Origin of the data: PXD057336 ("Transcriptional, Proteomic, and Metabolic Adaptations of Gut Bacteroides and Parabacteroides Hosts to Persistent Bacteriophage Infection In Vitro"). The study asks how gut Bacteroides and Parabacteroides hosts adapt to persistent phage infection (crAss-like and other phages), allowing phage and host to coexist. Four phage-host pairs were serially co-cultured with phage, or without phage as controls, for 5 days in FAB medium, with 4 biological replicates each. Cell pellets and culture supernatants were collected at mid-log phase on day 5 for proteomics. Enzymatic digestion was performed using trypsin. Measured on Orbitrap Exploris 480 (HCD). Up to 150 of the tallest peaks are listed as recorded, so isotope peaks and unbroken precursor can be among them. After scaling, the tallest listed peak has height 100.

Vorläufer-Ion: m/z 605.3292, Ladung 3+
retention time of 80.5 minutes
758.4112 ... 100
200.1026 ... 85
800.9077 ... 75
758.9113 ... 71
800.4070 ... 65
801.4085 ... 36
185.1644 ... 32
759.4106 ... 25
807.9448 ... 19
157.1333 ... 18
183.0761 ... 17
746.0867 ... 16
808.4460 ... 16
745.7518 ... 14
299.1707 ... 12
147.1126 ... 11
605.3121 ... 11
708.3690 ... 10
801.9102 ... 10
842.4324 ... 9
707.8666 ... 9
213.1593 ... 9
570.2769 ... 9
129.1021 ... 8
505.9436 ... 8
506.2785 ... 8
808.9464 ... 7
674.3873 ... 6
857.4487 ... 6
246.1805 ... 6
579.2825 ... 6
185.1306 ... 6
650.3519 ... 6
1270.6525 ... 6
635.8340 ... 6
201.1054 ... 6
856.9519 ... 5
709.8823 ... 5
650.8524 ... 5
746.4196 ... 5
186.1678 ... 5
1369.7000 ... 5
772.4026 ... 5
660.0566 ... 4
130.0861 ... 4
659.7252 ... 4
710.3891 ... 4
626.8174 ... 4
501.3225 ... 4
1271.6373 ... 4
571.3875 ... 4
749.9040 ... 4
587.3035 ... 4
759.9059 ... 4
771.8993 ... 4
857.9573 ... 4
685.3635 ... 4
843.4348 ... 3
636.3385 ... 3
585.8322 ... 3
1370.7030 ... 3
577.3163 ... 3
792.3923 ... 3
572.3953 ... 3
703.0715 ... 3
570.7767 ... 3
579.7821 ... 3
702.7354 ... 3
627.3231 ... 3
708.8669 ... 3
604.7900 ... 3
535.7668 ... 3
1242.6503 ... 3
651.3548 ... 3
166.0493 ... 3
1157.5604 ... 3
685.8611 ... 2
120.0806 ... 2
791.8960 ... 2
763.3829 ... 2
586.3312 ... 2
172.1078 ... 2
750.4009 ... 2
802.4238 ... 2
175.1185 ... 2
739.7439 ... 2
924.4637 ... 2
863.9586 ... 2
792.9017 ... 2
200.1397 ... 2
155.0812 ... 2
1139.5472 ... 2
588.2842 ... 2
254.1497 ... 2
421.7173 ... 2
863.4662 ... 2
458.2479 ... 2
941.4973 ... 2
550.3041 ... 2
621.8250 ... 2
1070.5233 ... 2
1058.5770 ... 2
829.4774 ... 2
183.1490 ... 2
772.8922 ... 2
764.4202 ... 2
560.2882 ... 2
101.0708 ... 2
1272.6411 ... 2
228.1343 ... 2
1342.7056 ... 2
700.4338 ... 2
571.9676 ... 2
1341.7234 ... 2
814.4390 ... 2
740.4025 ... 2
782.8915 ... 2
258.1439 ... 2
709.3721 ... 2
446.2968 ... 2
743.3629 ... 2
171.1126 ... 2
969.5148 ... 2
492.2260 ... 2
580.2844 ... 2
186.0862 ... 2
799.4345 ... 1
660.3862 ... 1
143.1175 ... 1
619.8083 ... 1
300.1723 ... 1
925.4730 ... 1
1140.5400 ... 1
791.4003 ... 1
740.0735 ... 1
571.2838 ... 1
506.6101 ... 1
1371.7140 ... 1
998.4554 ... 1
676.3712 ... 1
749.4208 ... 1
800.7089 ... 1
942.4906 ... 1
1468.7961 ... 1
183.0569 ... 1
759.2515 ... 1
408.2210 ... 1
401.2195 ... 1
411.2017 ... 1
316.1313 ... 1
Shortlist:
1) AQVPGFRPGMVPMSLVK [99%]
Calculated monoisotopic mass: 1812.9743 Da; Precursor error: -4.7 ppm; Intensity explained: 43%; Bonds covered: 8 of 16; Order taken from the database: A1-Q2, G5-R7, P8-V11, P12-M13, S14-L15
Assigned peaks: 101.0708 -> immonium Q; 120.0806 -> immonium F; 129.1021 -> y1-18; 130.0861 -> y1-17; 147.1126 -> y1; 172.1078 -> a2; 183.0761 -> b2-17; 200.1026 -> b2; 201.1054 -> b2 isotope; 246.1805 -> y2; 254.1497 -> internal-VPG; 299.1707 -> b3; 300.1723 -> b3 isotope; 316.1313 -> internal-PMS; 401.2195 -> internal-VPGF; 446.2968 -> y4; 458.2479 -> internal-PGFR; 505.9436 -> y14^3; 506.2785 -> y14^3 isotope; 506.6101 -> y14^3 2nd isotope; 674.3873 -> y6; 709.8823 -> y13^2; 710.3891 -> y13^2 isotope; 749.9040 -> y14-17^2; 750.4009 -> y14-17^2 isotope; 758.4112 -> y14^2; 758.9113 -> y14^2 isotope; 759.4106 -> y14^2 2nd isotope; 759.9059 -> y14^2 3rd isotope; 799.4345 -> y15-17^2; 807.9448 -> y15^2; 808.4460 -> y15^2 isotope; 808.9464 -> y15^2 2nd isotope; 863.4662 -> y16-17^2; 1058.5770 -> y10